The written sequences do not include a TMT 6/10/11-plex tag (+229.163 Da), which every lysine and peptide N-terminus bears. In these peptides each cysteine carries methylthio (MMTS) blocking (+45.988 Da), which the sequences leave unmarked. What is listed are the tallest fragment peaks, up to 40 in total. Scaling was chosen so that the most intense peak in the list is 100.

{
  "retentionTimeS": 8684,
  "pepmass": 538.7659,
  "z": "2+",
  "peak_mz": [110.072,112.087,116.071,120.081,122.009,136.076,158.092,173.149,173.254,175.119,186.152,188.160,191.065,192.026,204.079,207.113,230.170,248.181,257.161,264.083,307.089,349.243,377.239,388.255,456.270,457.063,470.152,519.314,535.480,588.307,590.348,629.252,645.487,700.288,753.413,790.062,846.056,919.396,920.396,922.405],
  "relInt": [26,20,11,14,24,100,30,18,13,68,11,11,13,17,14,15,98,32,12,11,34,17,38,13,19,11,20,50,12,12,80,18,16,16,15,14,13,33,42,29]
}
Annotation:
- imm. Y, 136.076
- tag ion, 230.170
- b4, 590.348
- y1, 175.119
- b3, 519.314
- b1, 377.239
- y2-NH3, 307.089
- y1-NH3, 158.092
- y3-NH3, 470.152
- imm. R-NH3, 112.087
- y5, 629.252
- a1, 349.243
- y6, 700.288
- b5, 753.413
- imm. F, 120.081
Best match: FAAAYCR [99%]
PTMs: only the fixed ones
Formula: C45[13C]4H74N11[15N]O11S2
Theoretical neutral mass: 1075.5146 Da
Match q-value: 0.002
Source protein: Pyruvate dehydrogenase E1 component subunit alpha (PDHA1, A0A5F9DSA1)
Residues: 277-283
Taxon: Oryctolagus cuniculus
Stretches of unproven order: none

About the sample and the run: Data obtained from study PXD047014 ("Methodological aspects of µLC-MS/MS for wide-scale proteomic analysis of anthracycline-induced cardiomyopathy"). Sample organism: Oryctolagus cuniculus. Sample conditions: strain: New Zealand White; material: left ventricular myocardium; tmt channels: daunorubicin-treated and saline control, 3 animals each. Proteins were subjected to digestion with trypsin. Acquisition details: instrument Q Exactive, fragmentation HCD.